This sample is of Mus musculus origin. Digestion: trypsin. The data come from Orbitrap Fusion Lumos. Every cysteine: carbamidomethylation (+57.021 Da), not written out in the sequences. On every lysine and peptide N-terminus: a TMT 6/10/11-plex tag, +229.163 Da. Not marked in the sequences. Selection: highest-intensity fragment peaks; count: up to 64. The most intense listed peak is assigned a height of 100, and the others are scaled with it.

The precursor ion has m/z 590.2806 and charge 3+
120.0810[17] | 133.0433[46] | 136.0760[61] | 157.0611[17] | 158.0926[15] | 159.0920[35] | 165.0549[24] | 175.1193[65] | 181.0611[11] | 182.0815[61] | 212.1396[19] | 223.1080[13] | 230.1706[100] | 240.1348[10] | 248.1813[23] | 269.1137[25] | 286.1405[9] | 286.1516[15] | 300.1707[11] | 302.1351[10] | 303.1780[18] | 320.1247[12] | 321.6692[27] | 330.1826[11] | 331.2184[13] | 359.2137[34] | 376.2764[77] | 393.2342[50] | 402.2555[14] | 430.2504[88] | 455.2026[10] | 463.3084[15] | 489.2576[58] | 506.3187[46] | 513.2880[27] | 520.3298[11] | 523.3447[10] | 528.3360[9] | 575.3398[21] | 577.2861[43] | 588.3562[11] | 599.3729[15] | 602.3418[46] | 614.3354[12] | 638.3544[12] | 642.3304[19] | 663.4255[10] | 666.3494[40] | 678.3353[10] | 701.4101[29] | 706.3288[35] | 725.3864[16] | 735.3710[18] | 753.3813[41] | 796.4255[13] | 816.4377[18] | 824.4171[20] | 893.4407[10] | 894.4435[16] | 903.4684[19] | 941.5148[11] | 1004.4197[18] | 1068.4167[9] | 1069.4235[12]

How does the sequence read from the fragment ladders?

Precursor (3+) at m/z 590.2806: neutral mass 1767.820 Da.

y ladder (C-terminus first), start = water + proton (19.018):
y1 175.1193: +156.1015 = R
y2 303.1780: +128.0587 = Q
y3 489.2576: +186.0796 = W
y4 602.3418: +113.0842 = L/I
y5 701.4101: +99.0683 = V
y6 816.4377: +115.0276 = D
y7 903.4684: +87.0307 = S
The last y ion falls 865.36 short of MH+, which corresponds to a gap (residues unknown)

Reading the b ions from the N-terminus, with a proton (1.007) as the start:
b1 359.2137: +358.2064 = E with the terminal +229.16
b2 430.2504: +71.0367 = A
b3 577.2861: +147.0357 = M(+15.99)
b4 706.3288: +129.0427 = E
b(n) 1068.4167: +362.0879 = a gap (residues unknown)

Across the two ladders, b 706.3288 to the complement of y 903.4684: 160.04 = C(+57.02)

The match is the peptide EAM(ox)ECSDVIWQR. Its calculated mass is 1767.812 Da. Caveat: nothing in these steps tells L from I.

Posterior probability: 0.99
Identified fragments: Imm-C(cam) at 133.0433 | y1-17 at 158.0926 | Imm-W at 159.0920 | y1 at 175.1193 | intact tag at 230.1706 | y2-17 at 286.1516 | int. SDV at 302.1351 | y2 at 303.1780 | a1 at 331.2184 | b1 at 359.2137 | a2 at 402.2555 | b2 at 430.2504 | y3 at 489.2576 | b3-64 at 513.2880 | b3 at 577.2861 | y4 at 602.3418 | b4-64 at 642.3304 | a4 at 678.3353 | y5 at 701.4101 | b4 at 706.3288 | y6 at 816.4377 | y7 at 903.4684 | b7-64 at 1004.4197 | b7 at 1068.4167 | b7 iso1 at 1069.4235